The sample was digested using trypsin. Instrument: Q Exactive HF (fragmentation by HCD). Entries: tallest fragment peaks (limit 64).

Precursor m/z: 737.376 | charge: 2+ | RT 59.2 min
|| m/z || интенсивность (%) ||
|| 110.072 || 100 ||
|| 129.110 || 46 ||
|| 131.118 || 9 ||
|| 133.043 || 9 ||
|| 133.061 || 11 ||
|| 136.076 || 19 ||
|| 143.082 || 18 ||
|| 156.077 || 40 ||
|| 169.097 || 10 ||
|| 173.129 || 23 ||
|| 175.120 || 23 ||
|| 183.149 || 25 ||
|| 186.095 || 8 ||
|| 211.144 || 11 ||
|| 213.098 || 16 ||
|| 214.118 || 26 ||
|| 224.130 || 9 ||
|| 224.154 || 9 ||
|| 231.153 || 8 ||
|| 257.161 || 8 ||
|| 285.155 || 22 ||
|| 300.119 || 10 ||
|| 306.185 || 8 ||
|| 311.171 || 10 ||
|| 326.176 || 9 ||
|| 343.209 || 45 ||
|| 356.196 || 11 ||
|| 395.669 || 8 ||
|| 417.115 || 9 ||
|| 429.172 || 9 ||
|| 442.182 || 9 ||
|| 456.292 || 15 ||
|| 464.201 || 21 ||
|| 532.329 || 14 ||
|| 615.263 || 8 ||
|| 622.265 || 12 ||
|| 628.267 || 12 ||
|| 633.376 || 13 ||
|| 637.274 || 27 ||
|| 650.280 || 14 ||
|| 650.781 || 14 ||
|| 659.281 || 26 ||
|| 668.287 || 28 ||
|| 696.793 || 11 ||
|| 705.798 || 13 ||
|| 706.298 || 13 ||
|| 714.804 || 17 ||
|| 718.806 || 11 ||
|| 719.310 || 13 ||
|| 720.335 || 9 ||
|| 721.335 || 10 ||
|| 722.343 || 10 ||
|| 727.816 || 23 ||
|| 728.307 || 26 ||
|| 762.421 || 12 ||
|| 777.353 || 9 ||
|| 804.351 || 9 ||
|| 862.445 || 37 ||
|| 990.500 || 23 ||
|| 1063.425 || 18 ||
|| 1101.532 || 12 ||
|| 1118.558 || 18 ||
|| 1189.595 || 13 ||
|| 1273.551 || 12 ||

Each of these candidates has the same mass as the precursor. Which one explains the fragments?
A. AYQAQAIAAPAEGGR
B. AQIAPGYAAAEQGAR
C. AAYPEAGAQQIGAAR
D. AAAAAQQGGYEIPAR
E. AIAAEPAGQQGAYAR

Answer: D
In terms of matched b and y ions, the counts are 1 for A, 1 for B, 2 for C, 11 for D and 1 for E.

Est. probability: 99%
Peaks accounted for:
* 136.076 = immonium Y
* 143.082 = b(2)
* 175.120 = y(1)
* 214.118 = b(3)
* 257.161 = a(4)
* 285.155 = b(4)
* 343.209 = y(3)
* 356.196 = b(5)
* 456.292 = y(4)
* 862.445 = y(8)
* 990.500 = y(9)
* 1101.532 = y(10)-NH3
* 1118.558 = y(10)
* 1189.595 = y(11)